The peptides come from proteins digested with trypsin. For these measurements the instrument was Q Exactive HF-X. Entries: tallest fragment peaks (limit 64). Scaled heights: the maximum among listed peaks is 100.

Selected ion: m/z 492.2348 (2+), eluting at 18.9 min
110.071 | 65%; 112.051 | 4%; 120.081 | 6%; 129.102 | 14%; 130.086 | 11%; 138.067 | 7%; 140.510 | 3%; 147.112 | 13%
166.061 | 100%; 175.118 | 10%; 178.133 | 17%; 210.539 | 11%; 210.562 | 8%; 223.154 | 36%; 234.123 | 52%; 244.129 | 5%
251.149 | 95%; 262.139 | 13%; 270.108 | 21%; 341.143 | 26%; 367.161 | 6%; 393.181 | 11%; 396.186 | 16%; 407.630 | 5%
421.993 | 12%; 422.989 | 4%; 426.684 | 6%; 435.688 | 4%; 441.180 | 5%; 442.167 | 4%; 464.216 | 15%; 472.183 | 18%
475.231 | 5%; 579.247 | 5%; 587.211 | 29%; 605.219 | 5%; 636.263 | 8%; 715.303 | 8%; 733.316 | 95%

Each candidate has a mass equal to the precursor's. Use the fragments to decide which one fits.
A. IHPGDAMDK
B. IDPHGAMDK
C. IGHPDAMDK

A fits best. The number of matched b and y ions is 10 for A, 5 for B and 6 for C.

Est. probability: 99%
What each peak is:
ion	m/z
y1+	147.112
y2+	262.139
y3+	393.181
y4+	464.216
y5+	579.247
y6+	636.263
y7+	733.316
y7++	367.161
y8++	435.688
b2+	251.149
y1-H2O+	129.102
y1-NH3+	130.086
y2-H2O+	244.129
y7-H2O+	715.303
y8-H2O++	426.684
a2+	223.154
internal PGD	270.108
internal PGDA	341.143
internal PGDAM	472.183
internal PGDAMD	587.211
immonium H	110.071